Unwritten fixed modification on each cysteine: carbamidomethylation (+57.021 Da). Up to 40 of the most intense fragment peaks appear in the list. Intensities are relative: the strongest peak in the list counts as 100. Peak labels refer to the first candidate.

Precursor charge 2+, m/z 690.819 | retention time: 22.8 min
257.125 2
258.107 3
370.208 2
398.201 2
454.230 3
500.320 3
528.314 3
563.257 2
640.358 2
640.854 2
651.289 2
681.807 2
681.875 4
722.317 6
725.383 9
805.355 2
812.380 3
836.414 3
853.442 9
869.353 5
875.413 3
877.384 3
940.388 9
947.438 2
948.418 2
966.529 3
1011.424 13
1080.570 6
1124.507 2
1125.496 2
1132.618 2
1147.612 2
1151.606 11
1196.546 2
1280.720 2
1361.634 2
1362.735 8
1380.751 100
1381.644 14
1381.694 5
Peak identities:
ion	m/z
y6	722.317
y7	869.353
y8	940.388
y9	1011.424
y10	1124.507
b3	257.125
b4	370.208
y7-CH4SO	805.355
precursor-H2O(2+)	681.807
Peptide candidates:
* ANALAAM[Oxidation]NNSMTR - probable, 90%
Modifications: oxidation on M7
Calculated monoisotopic mass: 1379.6286 Da
Cleavages seen: 5 of 12
Residues the ladder does not order: A1-A3, N8-R13

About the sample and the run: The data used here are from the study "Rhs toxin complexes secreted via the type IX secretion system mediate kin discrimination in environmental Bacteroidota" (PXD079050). organism=Chryseobacterium nematophagum. Recorded for this sample: material: culture supernatant (secreted proteins); genotype: wild type; time: overnight culture; extract: TCA precipitation. Digested with trypsin. Acquired on timsTOF HT.